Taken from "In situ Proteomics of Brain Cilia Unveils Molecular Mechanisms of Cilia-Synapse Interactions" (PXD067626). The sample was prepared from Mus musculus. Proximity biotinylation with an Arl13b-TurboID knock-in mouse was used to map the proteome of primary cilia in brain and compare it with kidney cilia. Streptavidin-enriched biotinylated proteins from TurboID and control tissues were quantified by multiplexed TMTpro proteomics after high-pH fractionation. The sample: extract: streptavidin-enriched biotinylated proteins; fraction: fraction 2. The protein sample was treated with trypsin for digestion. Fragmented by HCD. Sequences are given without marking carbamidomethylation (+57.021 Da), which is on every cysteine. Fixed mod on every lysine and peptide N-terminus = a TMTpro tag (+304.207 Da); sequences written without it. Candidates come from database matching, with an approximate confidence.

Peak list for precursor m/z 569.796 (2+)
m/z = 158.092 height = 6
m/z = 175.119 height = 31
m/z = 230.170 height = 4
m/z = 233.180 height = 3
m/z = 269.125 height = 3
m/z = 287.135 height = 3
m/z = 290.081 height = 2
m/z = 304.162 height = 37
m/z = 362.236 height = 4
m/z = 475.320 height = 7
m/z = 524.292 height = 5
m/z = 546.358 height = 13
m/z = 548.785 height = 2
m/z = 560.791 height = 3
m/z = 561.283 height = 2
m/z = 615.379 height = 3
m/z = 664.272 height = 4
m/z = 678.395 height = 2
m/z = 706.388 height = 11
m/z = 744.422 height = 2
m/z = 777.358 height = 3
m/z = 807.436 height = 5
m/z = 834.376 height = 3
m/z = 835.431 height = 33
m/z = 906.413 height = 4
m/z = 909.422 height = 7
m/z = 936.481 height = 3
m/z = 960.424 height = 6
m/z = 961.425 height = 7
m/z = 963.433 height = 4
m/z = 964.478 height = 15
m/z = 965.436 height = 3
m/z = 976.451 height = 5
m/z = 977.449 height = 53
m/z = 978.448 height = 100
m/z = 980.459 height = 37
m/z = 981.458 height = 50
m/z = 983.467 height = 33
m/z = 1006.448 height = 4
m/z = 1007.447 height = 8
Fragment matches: 175.119 [y1], 304.162 [y2], 664.272 [y5], 777.358 [y6], 362.236 [b1], 475.320 [b2], 546.358 [b3], 706.388 [b4], 835.431 [b5], 964.478 [b6], 158.092 [y1-NH3], 287.135 [y2-NH3], 678.395 [a4], 807.436 [a5], 936.481 [a6], 560.791 [parent-H2O++], 561.283 [parent-NH3++]
Proposed sequence: GLACEER
Assignment confidence: 0.99
Lower-ranked matches: none found
Formula: C40[13C]7H80N12[15N]2O16S; Theoretical neutral mass: 1137.5773 Da; Intensity explained: 34%; Bonds covered: 6 of 6; Protein match: Ganglioside-induced differentiation-associated protein 1-like 1 (Gdap1l1, Q8VE33); Organism: Mus musculus; Observed mass: 1137.577 Da; Order not fixed by the main ion series: none